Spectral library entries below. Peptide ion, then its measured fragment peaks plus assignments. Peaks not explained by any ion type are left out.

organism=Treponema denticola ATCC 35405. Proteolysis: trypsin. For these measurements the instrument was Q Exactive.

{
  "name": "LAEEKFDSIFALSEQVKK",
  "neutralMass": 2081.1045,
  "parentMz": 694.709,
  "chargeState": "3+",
  "x": [120.0809,129.1023,130.0862,147.1129,157.1337,185.1285,257.1971,275.2075,314.1725,327.1318,345.1402,350.1362,374.2767,443.2154,444.2084,484.3275,485.3162,502.3335,534.2535,631.3809,700.3986,718.4104,831.4985,920.4355,1015.5062,1033.5176,1049.6027],
  "height": [10000,6479,1051,1805,2241,1685,388,1285,398,296,1495,268,565,338,679,271,282,472,454,506,285,2397,1462,1337,310,890,1109],
  "label": ["Imm-F","y1-18","y1-17","y1","a2","b2","y2-18","y2","b3","internal-SEQ-18","internal-SEQ","internal-FDS","y3","b4","internal-SEQV","y4-18","y4-17","y4","internal-EEKF","y5","y6-18","y6","y7","b8","b9-18","b9","y9"]
}
Confidence in the match: near certain

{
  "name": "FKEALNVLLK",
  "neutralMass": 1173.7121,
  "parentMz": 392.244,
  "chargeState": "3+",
  "x": [120.0809,129.1023,130.0862,147.1127,187.1430,242.1858,260.1966,276.1705,311.1727,314.1695,327.2040,329.1824,373.2807,387.2019,405.2130,442.2648,450.2836,472.3489,476.2495,569.3654,586.3951,589.3354],
  "height": [9307,10000,4751,7520,366,767,4692,1245,363,266,1885,477,2123,468,912,327,355,825,1371,681,567,493],
  "label": ["Imm-F","y1-18","y1-17","y1","y3^2+","y2-18","y2","b2","internal-KEA-18","internal-EAL","internal-LNV","internal-KEA","y3","b3-18","b3","internal-KEAL","y8^2+","y4","b4","y5-17","y5","b5"]
}
Confidence in the match: near certain

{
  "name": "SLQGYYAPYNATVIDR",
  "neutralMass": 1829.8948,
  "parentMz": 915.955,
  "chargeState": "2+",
  "x": [136.0756,158.0925,173.1285,175.1189,186.0873,193.0967,201.1232,221.0918,233.1283,235.1080,242.1498,261.1234,273.1191,290.1458,299.1384,299.1716,311.1713,327.1327,329.1815,349.1502,368.1928,375.1653,384.1550,386.2036,446.2029,455.1899,502.2964,512.2144,521.2737,524.7748,531.2567,547.2501,549.2703,603.3486,646.3193,674.3826,771.4012,788.4283,951.4889,1030.5380,1031.5186,1048.5419,1101.5679,1102.5566,1119.5785,1264.6283,1265.6163,1282.6422,1445.7051,1502.7256,1613.7615],
  "height": [5166,447,3396,4778,1641,327,1403,400,393,222,533,334,376,567,360,274,490,186,641,1680,1062,1028,692,1205,883,242,478,278,415,274,463,341,305,556,379,648,261,556,511,398,527,10000,347,328,4954,192,207,5186,1123,2705,194],
  "label": ["Imm-Y","y1-17","a2","y1","internal-QG","internal-GY-28","b2","internal-GY","internal-PY-28","internal-YA","internal-LQ","internal-PY","y2-17","y2","internal-YY-28","internal-LQG","b3-18","internal-YY","b3","internal-QGY","b4-18","internal-PYN","internal-GYY","b4","internal-APYN","internal-GYYA","y4","internal-QGYY","a5","y9^2+","b5-18","internal-PYNAT","b5","y5","internal-PYNATV","y6","y7-17","y7","y8","y9-18","y9-17","y9","y10-18","y10-17","y10","y11-18","y11-17","y11","y12","y13","y14-17"]
}
Confidence in the match: near certain

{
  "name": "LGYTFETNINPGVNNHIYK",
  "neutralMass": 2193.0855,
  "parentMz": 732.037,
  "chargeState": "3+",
  "x": [120.0808,129.1023,130.0863,136.0757,143.1177,147.1129,155.0818,171.1127,193.0970,198.0867,200.1394,216.0979,221.0917,221.1281,223.1557,228.1347,231.1130,237.1233,247.1078,249.1237,251.1500,254.1503,265.1186,277.1177,292.1654,304.1299,310.1767,322.1392,327.1299,329.1836,334.1758,345.1405,360.1536,365.1908,366.1512,378.1651,417.2146,423.2610,435.2249,443.2263,479.2351,482.2347,492.2091,521.2783,560.3258,578.2999,619.2924,674.3664,771.3802,788.4060,798.3900,887.4719,944.4978,1024.5217,1041.5475,1138.5652,1155.5928,1268.6809],
  "height": [1504,1559,724,10000,360,1215,576,692,522,288,534,1659,342,1450,240,786,273,504,381,1306,396,286,794,1005,264,931,1087,881,660,396,446,601,426,275,571,711,339,264,222,218,665,280,306,1237,500,330,1852,366,224,1091,265,412,1094,785,4033,499,1165,237],
  "label": ["Imm-F","y1-18","y1-17","Imm-Y","a2","y1","internal-PG","b2","internal-GY-28","internal-TN-18","internal-NI-28","internal-TN","internal-GY","internal-TF-28","internal-HI-28","internal-NI","internal-TF-18","internal-YT-28","internal-YT-18","internal-TF","internal-HI","internal-PGV","internal-YT","internal-FE","y2-18","internal-GYT-18","y2","internal-GYT","internal-ETN-18","internal-TNI","b3","internal-ETN","internal-TFE-18","internal-NHI","internal-NNH","internal-TFE","b4-18","y3","b4","internal-TNIN","internal-NNHI","internal-PGVNN","internal-FETN","y9^2+","y4","y10^2+","internal-PGVNNH","y5","y6-17","y6","y14-17^2+","y7","y8","y9-17","y9","y10-17","y10","y11"]
}
Confidence in the match: near certain

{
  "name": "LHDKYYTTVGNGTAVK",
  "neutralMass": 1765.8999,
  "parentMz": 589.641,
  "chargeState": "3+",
  "x": [129.1023,130.0861,136.0757,147.1127,157.0963,172.0712,201.1242,223.1553,244.1287,246.1810,251.1502,253.0927,265.1188,299.1384,317.2177,327.1309,329.1799,330.1423,344.1568,348.1621,366.1803,381.1877,407.1918,418.2645,475.2878,544.2552,628.3361,639.3243,646.3516,657.3311,745.4219,820.3976,846.4712,947.5178],
  "height": [2925,2165,10000,2883,367,218,441,1650,599,1387,5743,1731,239,845,1308,221,506,449,214,452,1530,731,236,706,1322,218,498,1129,6055,1138,1933,506,1018,540],
  "label": ["y1-18","y1-17","Imm-Y","y1","internal-VG","internal-GN","y4-17^2+","a2","internal-DK","y2","b2","internal-HD","internal-YT","internal-YY-28","y3","internal-YY","internal-GTAV","internal-GNGT","internal-NGTA","b3-18","b3","internal-HDK","internal-DKY","y4","y5","internal-HDKY","y7-18","b5-18","y7","b5","y8","b6","y9","y10"]
}
Confidence in the match: near certain

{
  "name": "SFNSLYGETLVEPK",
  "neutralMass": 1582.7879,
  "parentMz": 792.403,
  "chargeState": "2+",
  "x": [120.0809,129.1023,130.0863,136.0756,147.1129,173.1287,174.0875,184.0717,187.0711,187.1440,197.1287,201.1232,202.0824,207.1128,213.1596,215.1388,221.0919,226.1549,229.1179,235.1077,244.1655,262.1183,270.1084,288.1190,297.1555,314.2077,315.1661,326.1690,331.1402,349.1505,350.1327,355.1976,373.2080,401.2033,418.1705,436.1822,443.2493,451.1817,472.2766,531.2545,532.2395,585.3617,686.4080,872.4724,1035.5361],
  "height": [3159,1858,630,1797,1575,568,720,1473,397,390,281,760,2195,10000,301,939,305,1110,535,3953,7095,939,664,1295,922,463,1234,284,998,1316,875,5908,1301,797,2147,992,382,630,1261,468,393,585,762,1958,1838],
  "label": ["Imm-F","y1-18","y1-17","Imm-Y","y1","internal-SL-28","internal-NS-28","internal-NS-18","internal-GE","internal-TL-28","internal-TL-18","internal-SL","internal-NS","a2","internal-LV","internal-TL","internal-YG","y2-18","internal-VE","b2","y2","internal-FN","internal-GET-18","internal-GET","internal-NSL-18","internal-TLV","internal-NSL","internal-VEP","b3-18","b3","internal-YGE","y3-18","y3","internal-GETL","b4-18","b4","internal-ETLV","internal-YGET","y4","b5-18","b5-17","y5","y6","y8","y9"]
}
Confidence in the match: near certain